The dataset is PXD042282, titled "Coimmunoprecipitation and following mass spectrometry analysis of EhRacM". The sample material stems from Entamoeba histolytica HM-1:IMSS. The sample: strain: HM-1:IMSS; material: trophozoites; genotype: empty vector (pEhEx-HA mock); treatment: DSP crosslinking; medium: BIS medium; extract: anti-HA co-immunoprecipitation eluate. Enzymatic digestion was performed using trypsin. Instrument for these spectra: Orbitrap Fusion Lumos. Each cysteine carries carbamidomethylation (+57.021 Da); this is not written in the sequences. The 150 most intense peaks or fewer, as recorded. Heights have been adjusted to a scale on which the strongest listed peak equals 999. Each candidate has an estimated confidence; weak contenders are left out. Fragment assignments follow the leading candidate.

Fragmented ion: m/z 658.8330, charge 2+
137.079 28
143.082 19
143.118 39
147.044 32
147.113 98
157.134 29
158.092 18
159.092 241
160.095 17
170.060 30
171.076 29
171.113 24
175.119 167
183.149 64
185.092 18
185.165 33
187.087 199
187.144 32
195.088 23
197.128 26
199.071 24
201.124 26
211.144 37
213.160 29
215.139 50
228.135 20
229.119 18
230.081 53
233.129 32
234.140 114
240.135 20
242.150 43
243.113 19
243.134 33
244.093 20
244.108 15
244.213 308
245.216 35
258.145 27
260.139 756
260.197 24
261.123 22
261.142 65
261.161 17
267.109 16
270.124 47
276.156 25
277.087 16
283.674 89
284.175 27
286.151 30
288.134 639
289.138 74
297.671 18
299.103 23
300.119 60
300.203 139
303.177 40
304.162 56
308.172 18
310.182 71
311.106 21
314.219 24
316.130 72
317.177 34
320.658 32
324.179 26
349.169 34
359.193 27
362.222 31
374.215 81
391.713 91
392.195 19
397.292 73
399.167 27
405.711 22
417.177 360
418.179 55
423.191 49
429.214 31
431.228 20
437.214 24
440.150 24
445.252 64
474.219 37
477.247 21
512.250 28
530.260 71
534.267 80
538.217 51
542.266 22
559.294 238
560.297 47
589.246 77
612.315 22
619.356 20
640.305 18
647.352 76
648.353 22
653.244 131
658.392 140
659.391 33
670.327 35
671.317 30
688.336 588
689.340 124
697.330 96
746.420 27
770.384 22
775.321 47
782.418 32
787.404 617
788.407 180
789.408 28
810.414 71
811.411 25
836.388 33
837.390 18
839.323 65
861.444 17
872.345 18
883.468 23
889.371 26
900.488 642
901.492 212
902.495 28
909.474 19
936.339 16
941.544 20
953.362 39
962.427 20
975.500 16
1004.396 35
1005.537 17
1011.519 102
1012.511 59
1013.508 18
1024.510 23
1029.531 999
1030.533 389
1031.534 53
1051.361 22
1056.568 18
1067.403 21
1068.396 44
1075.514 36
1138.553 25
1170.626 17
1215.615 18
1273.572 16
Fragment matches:
m/z 143.082: int(AA)
m/z 158.092: y1-17
m/z 159.092: W immonium
m/z 160.095: W immonium M+1
m/z 175.119: y1
m/z 185.165: int(LV-28)
m/z 201.124: int(VE-28)
m/z 213.160: int(LV)
m/z 215.139: int(EL-28)
m/z 229.119: int(VE)
m/z 243.134: int(EL)
m/z 244.093: int(EN)
m/z 260.139: a2
m/z 261.142: a2 M+1
m/z 270.124: b2-18
m/z 286.151: y2-17
m/z 288.134: b2
m/z 289.138: b2 M+1
m/z 303.177: y2
m/z 316.130: int(WE)
m/z 374.215: y3
m/z 399.167: b3-18
m/z 417.177: b3
m/z 418.179: b3 M+1
m/z 429.214: int(WEL)
m/z 445.252: y4
m/z 512.250: b4-18
m/z 530.260: b4
m/z 542.266: y5-17
m/z 559.294: y5
m/z 560.297: y5 M+1
m/z 670.327: y6-18
m/z 688.336: y6
m/z 689.340: y6 M+1
m/z 770.384: y7-17
m/z 787.404: y7
m/z 788.407: y7 M+1
m/z 789.408: y7 M+2
m/z 883.468: y8-17
m/z 900.488: y8
m/z 901.492: y8 M+1
m/z 902.495: y8 M+2
m/z 1011.519: y9-18
m/z 1029.531: y9
m/z 1030.533: y9 M+1
m/z 1031.534: y9 M+2
m/z 1215.615: y10
Candidates:
1) TWELVENAAQR (confidence 0.99)
Modified residues: none
Molecular formula: C57H89N17O19
Calculated mass: 1315.6521 Da
Precursor error: -0.5 ppm
Explained intensity: 63%
Backbone bonds with an ion: 10 of 10
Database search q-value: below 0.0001
Protein match: Ras guanine nucleotide exchange factor, putative (EHI_092420, C4LV04)
Residues whose order the peaks leave open: none
Probable second peptide in the scan: YPIEHGIVNNWDDM(ox)EK, charge 3, m/z 659.30; its peaks: y1 147.113, b2 261.123, y2 276.156, y3 423.191, y4 538.217, b5 640.305, y5 653.244, b6 697.330, b7 810.414, y6 839.323, y7 953.362, y8 1067.403